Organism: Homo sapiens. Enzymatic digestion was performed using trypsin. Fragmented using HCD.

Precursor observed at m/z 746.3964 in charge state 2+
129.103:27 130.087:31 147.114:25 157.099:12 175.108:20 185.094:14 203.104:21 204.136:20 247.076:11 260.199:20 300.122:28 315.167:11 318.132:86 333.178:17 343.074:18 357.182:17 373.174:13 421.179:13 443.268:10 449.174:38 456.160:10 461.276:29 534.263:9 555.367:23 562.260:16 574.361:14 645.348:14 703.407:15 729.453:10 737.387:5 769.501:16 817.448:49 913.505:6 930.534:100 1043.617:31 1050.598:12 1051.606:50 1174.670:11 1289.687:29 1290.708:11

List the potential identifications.
TTDMILNEIKQ[+0.9840]GK - secure, 99%

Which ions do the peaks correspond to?
ion	m/z
y8	930.534
b3	318.132
y7	817.448
b4	449.174
y9	1043.617
y1-NH3	130.087
y4	461.276
y11	1289.687
b3-H2O	300.122
y1-H2O	129.103
y1	147.114
b2	203.104
a2	175.108
y2	204.136
y3	333.178
internal-LNE	357.182
b5	562.260
y6	703.407
b2-H2O	185.094
y11^2	645.348
y5	574.361
a4	421.179
y10	1174.670
internal-DM	247.076
y3-H2O	315.167
y4-H2O	443.268
a5	534.263
y8-NH3	913.505
prec-H2O^2	737.387

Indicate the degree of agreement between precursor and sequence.
A theoretical m/z of 746.3898 puts the error at +8.8 ppm.